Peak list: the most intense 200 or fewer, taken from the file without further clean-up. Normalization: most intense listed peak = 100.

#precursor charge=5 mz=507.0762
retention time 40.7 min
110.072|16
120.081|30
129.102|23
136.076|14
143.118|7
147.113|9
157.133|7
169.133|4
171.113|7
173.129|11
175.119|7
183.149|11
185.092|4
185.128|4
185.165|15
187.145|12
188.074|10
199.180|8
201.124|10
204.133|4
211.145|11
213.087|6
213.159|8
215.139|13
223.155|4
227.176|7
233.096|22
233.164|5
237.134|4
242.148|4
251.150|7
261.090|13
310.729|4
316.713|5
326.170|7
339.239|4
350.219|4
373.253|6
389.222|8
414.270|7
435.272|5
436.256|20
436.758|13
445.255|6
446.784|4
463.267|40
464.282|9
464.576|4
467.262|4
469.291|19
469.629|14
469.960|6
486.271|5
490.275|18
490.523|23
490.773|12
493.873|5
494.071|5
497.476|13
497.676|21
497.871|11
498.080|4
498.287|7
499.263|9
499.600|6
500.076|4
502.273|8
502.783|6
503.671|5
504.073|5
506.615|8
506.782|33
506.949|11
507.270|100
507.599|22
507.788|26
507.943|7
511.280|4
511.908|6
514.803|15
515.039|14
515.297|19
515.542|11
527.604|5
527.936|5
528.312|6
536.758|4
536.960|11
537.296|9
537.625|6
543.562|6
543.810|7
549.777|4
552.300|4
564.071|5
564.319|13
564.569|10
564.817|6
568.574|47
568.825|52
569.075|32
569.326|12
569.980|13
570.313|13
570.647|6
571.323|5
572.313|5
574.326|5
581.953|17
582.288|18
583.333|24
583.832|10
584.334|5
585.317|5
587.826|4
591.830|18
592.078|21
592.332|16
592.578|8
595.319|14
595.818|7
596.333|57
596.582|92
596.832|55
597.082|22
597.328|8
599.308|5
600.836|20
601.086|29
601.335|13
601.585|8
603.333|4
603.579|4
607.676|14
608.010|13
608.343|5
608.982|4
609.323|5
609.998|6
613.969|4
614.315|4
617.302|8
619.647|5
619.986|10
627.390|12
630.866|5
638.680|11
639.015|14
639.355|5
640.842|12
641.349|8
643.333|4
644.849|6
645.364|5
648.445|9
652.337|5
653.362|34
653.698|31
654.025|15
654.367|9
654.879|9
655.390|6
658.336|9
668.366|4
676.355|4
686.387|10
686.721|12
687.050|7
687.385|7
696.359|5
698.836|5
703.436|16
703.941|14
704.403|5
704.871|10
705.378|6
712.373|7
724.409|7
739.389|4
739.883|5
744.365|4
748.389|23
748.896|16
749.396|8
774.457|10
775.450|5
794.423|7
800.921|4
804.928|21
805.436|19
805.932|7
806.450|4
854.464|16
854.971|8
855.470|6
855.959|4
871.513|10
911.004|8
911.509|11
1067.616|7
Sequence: METLVHLVLSQDHTIRQQVQR (prob. 99%)
Mods: none; Theoretical neutral mass: 2530.3438 Da; Mass error: +0.3 ppm; Share of listed intensity explained: 23%; Bond coverage: 13 of 20; Neutral mass: 2530.345 Da
Peak annotations:
  175.119 y1
  464.282 y7 2+
  514.803 y8 2+
  583.333 y9 2+
  389.222 y9 3+
  640.842 y10 2+
  704.871 y11 2+
  748.389 y12 2+
  499.263 y12 3+
  804.928 y13 2+
  536.960 y13 3+
  854.464 y14 2+
  569.980 y14 3+
  911.004 y15 2+
  607.676 y15 3+
  653.362 y16 3+
  686.387 y17 3+
  261.090 b2
  574.326 y9-H2O 2+
  696.359 y11-NH3 2+
  739.389 y12-H2O 2+
  739.883 y12-NH3 2+
  233.096 a2
  503.671 parent-NH3 5+
  350.219 int. LVH
  110.072 H immonium
  499.600 y12 3+ M+1
  537.296 y13 3+ M+1
  537.625 y13 3+ M+2
  570.313 y14 3+ M+1
  570.647 y14 3+ M+2
  583.832 y9 2+ M+1
  584.334 y9 2+ M+2
  608.010 y15 3+ M+1
  608.343 y15 3+ M+2
  641.349 y10 2+ M+1
  653.698 y16 3+ M+1
  686.721 y17 3+ M+1
  687.050 y17 3+ M+2
  687.385 y17 3+ M+3
  705.378 y11 2+ M+1
  748.896 y12 2+ M+1
  749.396 y12 2+ M+2
  805.436 y13 2+ M+1
  805.932 y13 2+ M+2
  854.971 y14 2+ M+1
  855.470 y14 2+ M+2
  911.509 y15 2+ M+1

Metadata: Conditions of this sample: run type: standard. Fragmented using HCD. Sample: chemically synthesised peptides.